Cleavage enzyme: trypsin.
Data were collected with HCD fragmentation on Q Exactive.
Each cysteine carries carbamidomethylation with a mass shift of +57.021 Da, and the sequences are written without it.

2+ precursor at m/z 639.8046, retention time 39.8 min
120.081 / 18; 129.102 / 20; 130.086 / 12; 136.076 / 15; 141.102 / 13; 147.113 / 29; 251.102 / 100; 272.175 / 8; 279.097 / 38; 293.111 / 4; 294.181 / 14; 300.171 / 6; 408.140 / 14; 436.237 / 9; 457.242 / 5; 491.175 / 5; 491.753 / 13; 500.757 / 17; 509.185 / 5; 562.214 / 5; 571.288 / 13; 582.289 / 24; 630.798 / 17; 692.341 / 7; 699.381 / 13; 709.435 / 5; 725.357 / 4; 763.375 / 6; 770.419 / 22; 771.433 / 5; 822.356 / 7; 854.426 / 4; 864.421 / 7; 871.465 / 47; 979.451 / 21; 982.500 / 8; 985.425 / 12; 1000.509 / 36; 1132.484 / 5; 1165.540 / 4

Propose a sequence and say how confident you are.
1. DYETAKNYFK: 0.99

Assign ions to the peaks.
* 251.102 = a2
* 871.465 = y7
* 279.097 = b2
* 1000.509 = y8
* 147.113 = y1
* 582.289 = y9(2+)
* 770.419 = y6
* 129.102 = y1-18
* 120.081 = imm(F)
* 500.757 = y8(2+)
* 630.798 = precursor-18(2+)
* 136.076 = imm(Y)
* 294.181 = y2
* 408.140 = b3
* 699.381 = y5
* 571.288 = y4
* 491.753 = y8-18(2+)
* 985.425 = b8
* 130.086 = y1-17
* 436.237 = y7(2+)
* 982.500 = y8-18
* 822.356 = b7
* 457.242 = y3
* 562.214 = b5-18
* 509.185 = b4
* 1132.484 = b9
* 491.175 = b4-18
* 293.111 = YE internal

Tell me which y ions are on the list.
y1, y2, y3, y4, y5, y6, y7, y8 and y9.

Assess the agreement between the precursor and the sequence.
The theoretical value, m/z 639.8037, yields a relative error of +1.4 ppm.

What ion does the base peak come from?
m/z 251.102 corresponds to a2, i.e. the first 2 residues (DY), charge 1+, minus CO.

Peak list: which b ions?
b2, b3, b4, b7, b8 and b9.